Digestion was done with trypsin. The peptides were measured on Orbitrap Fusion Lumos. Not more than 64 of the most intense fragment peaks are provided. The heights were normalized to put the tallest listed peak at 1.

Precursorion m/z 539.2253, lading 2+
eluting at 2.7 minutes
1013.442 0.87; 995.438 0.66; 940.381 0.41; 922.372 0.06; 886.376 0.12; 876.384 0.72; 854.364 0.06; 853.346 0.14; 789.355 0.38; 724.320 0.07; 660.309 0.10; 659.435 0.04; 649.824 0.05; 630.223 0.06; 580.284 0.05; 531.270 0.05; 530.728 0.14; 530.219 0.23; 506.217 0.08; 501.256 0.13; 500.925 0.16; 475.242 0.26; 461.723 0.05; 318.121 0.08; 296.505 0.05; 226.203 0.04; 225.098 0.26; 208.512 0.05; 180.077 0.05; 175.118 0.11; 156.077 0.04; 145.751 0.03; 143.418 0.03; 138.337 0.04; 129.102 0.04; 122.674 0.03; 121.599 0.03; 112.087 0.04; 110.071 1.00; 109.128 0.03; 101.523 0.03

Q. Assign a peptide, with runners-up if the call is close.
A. HSEEM(ox)IC(cam)R
Confidence in the match: 0.99

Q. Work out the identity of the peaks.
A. 175.118 [y1+ +R], 724.320 [y5+], 853.346 [y6+ +E], 940.381 [y7+ +S], 225.098 [b2+ +HS], 630.223 [b5+ +EEM(ox)], 318.121 [y2-NH3+], 531.270 [y4-CH4SO+], 660.309 [y5-CH4SO+], 789.355 [y6-CH4SO+], 876.384 [y7-CH4SO+], 922.372 [y7-H2O+], 530.219 [parent-H2O++], 110.071 [immonium H], 112.087 [immonium R-NH3]

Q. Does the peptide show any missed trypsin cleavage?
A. Missed sites: 0.